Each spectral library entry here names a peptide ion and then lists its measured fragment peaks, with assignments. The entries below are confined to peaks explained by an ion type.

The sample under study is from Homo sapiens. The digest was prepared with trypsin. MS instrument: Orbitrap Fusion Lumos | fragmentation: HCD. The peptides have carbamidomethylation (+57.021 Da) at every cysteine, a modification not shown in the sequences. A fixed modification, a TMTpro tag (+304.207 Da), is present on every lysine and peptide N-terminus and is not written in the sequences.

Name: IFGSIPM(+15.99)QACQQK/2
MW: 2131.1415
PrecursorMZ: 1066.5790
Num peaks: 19
305.214 300 whole tag
390.304 311 a1
418.299 921 b1
451.320 613 y1
565.367 274 b2
579.378 256 y2
622.390 96 b3
681.424 118 a4
691.409 113 b4-H2O
709.420 628 b4
794.510 289 a5
804.494 236 b5-H2O
822.504 730 b5
867.467 289 y4
938.505 125 y5
1034.572 813 prec-CH4SO^2+
1246.652 999 y8-CH4SO
1310.652 506 y8
1650.854 171 y12-CH4SO
P(correct): 99%

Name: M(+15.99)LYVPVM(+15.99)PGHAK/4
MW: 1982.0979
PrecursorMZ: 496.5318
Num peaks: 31
110.071 52 imm H
136.076 999 imm Y
169.133 213 int. VP-CO
197.128 193 int. VP
292.140 49 int. PGH
305.214 118 whole tag
330.212 127 y3^2+
344.164 292 int. PVM(+15.99)
358.722 45 y4^2+
386.220 56 y8^3+
407.249 380 y5^2+
448.767 225 y6-CH4SO^2+
451.320 227 y1
452.250 789 b1
480.766 148 y6^2+
501.336 140 b2-CH4SO
522.357 333 y2
530.300 42 y7^2+
537.339 151 a2
546.827 280 y8-CH4SO^2+
565.334 928 b2
578.827 280 y8^2+
628.360 41 y9^2+
628.862 44 y9^2+ isotope
659.416 112 y3
664.398 122 b3-CH4SO
700.402 87 a3
716.437 67 y4
728.396 357 b3
813.489 451 y5
827.463 40 b4
P(correct): 99%